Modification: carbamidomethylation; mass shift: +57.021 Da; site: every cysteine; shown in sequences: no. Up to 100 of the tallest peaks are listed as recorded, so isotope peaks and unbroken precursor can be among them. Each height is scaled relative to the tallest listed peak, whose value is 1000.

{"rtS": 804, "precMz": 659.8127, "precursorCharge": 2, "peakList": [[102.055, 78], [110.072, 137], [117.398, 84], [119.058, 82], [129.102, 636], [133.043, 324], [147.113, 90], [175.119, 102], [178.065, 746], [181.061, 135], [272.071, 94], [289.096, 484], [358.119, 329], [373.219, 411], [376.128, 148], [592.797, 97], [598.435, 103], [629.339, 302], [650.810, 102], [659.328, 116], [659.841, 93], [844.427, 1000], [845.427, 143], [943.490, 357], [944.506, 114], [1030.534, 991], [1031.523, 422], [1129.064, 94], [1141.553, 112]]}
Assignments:
  175.119 y1 +R
  373.219 y3 +PT
  629.339 y5 +QQ
  844.427 y7 +SQ
  943.490 y8 +V
  1030.534 y9 +S
  289.096 b2 +CQ
  376.128 b3 +S
  1141.553 y10-NH3
  272.071 b2-NH3
  358.119 b3-H2O
  133.043 a1
  650.810 p-H2O^2+
  845.427 y7 iso1
Sequence: CQSVSQQQPTR
Probability: 0.99
Bonds covered: 6 of 10; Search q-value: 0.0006; Observed mass: 1317.611 Da

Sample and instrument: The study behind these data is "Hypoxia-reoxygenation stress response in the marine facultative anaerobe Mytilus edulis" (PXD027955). Species: Mytilus edulis. Digestion enzyme: trypsin. Note that the instrument was Q Exactive.